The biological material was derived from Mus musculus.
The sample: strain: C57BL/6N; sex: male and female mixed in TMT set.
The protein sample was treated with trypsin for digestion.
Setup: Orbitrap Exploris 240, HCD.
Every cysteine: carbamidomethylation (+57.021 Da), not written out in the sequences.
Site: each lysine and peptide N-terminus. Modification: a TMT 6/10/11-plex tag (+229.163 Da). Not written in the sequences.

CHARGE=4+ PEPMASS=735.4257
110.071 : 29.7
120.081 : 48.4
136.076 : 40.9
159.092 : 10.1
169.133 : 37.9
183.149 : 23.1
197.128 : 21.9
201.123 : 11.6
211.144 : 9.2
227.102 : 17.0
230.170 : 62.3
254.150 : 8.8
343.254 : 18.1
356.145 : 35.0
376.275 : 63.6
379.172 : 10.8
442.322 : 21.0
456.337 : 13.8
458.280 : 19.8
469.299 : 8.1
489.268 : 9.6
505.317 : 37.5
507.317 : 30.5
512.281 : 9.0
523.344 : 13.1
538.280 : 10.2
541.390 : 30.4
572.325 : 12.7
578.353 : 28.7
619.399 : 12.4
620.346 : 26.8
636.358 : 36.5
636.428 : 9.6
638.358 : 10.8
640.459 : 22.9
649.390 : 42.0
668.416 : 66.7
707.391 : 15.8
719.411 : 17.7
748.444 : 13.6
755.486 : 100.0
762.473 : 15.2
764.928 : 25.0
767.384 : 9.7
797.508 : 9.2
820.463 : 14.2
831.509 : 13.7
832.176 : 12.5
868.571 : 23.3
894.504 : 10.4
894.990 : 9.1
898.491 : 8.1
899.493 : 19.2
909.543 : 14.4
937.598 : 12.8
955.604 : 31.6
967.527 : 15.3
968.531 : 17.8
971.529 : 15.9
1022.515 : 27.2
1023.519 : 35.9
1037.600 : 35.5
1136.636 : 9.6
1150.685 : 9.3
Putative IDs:
1. LVVVDISPVGTTPGSHIGAFIAAMK - 0.99
Molecular formula: C129[13C]8H226N30[15N]2O36S; Mass error: -1.0 ppm; Explained intensity: 53%; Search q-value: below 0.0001; From protein: sn-1-specific diacylglycerol lipase ABHD11 (Abhd11, Q8K4F5); Residues: 153-177; Stretches of unproven order: P8-T12, P13-H16, G18-A19
Fragment matches:
110.071 : 29.7 "imm H"
120.081 : 48.4 "imm F"
136.076 : 40.9 "?"
159.092 : 10.1 "?"
169.133 : 37.9 "int(PV-CO)"
183.149 : 23.1 "?"
197.128 : 21.9 "int(PV)"
201.123 : 11.6 "int(IS)"
211.144 : 9.2 "?"
227.102 : 17.0 "?"
230.170 : 62.3 "cleaved tag"
254.150 : 8.8 "int(PVG)"
343.254 : 18.1 "b1"
356.145 : 35.0 "?"
376.275 : 63.6 "y1"
379.172 : 10.8 "int(PGSH)"
442.322 : 21.0 "b2"
456.337 : 13.8 "?"
458.280 : 19.8 "?"
469.299 : 8.1 "?"
489.268 : 9.6 "?"
505.317 : 37.5 "?"
507.317 : 30.5 "y2"
512.281 : 9.0 "?"
523.344 : 13.1 "?"
538.280 : 10.2 "?"
541.390 : 30.4 "b3"
572.325 : 12.7 "?"
578.353 : 28.7 "y3"
619.399 : 12.4 "?"
620.346 : 26.8 "?"
636.358 : 36.5 "?"
636.428 : 9.6 "?"
638.358 : 10.8 "?"
640.459 : 22.9 "b4"
649.390 : 42.0 "y4"
668.416 : 66.7 "?"
707.391 : 15.8 "y12-H2O 2+"
719.411 : 17.7 "?"
748.444 : 13.6 "?"
755.486 : 100.0 "b5"
762.473 : 15.2 "y5"
764.928 : 25.0 "y13 2+"
767.384 : 9.7 "?"
797.508 : 9.2 "?"
820.463 : 14.2 "?"
831.509 : 13.7 "?"
832.176 : 12.5 "?"
868.571 : 23.3 "b6"
894.504 : 10.4 "?"
894.990 : 9.1 "?"
898.491 : 8.1 "?"
899.493 : 19.2 "?"
909.543 : 14.4 "y6"
937.598 : 12.8 "b7-H2O"
955.604 : 31.6 "b7"
967.527 : 15.3 "?"
968.531 : 17.8 "?"
971.529 : 15.9 "?"
1022.515 : 27.2 "?"
1023.519 : 35.9 "?"
1037.600 : 35.5 "y8"
1136.636 : 9.6 "?"
1150.685 : 9.3 "y9"
Further peaks fit a co-eluting peptide: LLYECNPIAYVMEK (3+), giving b2 456.34, y2 505.32, b3 619.40, y3 636.36, b4 748.44, y5 898.49, b6 1022.52